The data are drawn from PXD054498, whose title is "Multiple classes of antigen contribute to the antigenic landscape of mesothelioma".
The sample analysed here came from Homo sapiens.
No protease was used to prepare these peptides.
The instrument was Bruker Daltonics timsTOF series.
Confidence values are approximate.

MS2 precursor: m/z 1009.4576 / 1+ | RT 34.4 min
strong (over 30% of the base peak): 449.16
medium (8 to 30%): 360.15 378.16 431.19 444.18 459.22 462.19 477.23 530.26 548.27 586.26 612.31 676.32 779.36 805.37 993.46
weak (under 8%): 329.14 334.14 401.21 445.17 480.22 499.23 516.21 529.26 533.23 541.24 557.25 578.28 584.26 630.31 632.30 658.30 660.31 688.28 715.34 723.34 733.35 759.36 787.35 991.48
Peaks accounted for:
329.14  AQE internal
334.14  y2
378.16  b3
444.18  y3-H2O
459.22  b4-H2O
462.19  y3
477.23  b4
516.21  y4-NH3
530.26  b5-H2O
533.23  y4
548.27  b5
632.30  y5
658.30  b6-H2O
676.32  b6
715.34  y6-H2O
733.35  y6
787.35  b7-H2O
805.37  b7
Interpretation: FETVAQEW
Confidence in the match: 0.99
Mods: none
Calculated monoisotopic mass: 1008.4553 Da
Error: -4.9 ppm
Bonds covered: 6 of 7
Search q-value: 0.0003
Protein: Probable helicase senataxin (SETX, Q7Z333)
Residues: 1756-1763
Order taken from the database: F1-E2